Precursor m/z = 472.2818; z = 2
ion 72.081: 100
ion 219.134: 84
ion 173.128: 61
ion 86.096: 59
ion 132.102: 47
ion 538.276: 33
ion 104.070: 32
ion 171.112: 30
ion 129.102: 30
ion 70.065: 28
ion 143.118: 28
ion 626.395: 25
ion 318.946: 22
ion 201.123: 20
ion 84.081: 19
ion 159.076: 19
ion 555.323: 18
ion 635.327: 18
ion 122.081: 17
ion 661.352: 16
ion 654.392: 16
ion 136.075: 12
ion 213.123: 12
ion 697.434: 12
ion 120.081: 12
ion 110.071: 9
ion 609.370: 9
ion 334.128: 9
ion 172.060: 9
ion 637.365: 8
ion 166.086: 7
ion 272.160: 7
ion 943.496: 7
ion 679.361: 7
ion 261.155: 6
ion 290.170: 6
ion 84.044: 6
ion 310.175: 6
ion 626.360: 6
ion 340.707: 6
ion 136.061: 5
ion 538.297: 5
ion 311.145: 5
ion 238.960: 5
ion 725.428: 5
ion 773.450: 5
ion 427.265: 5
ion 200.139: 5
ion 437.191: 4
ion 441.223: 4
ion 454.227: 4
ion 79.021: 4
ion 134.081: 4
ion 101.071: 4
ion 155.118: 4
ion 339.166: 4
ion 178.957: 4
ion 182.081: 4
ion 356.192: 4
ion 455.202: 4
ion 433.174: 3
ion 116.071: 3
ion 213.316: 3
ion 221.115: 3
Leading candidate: VAKQQVASL 98%
Modifications: none; Elemental formula: C41H74N12O13; Calculated monoisotopic mass: 942.5498 Da; Intensity explained: 55%; From protein: NudC domain-containing protein 1 (NUDCD1, Q96RS6); Protein positions: 542-550; Protein's organism: Homo sapiens; Observed mass: 942.549 Da
Annotation: 72.081 immonium V, 84.044 immonium Q-NH3, 84.081 immonium K-NH3, 86.096 immonium L/I, 101.071 immonium Q, 132.102 y1+, 143.118 a2+, 159.076 int AS, 171.112 b2+, 200.139 int AK, 201.123 y2-H2O+, 219.134 y2+, 272.160 y3-H2O+, 290.170 y3+, 356.192 int QQV, 427.265 b4+, 538.297 b5-NH3+, 555.323 b5+, 626.395 a6+, 637.365 b6-NH3+, 654.392 b6+, 697.434 a7+, 725.428 b7+, 773.450 y7+

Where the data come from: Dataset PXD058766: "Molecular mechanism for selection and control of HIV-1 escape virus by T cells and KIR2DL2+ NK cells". Species in the dataset: Homo sapiens and Human immunodeficiency virus 1. The sample: strain: CD4.221-C*12:02; material: B lymphoblastoid cells; treatment: HIV-1 NL4-3 infection; genotype: virus wild type; time: 3 days post infection; extract: HLA class I peptides (W6/32 immunoprecipitation); fraction: even fraction pool. No enzymatic digestion preceded the measurement of these peptides. The mass spectrometer was Q Exactive HF.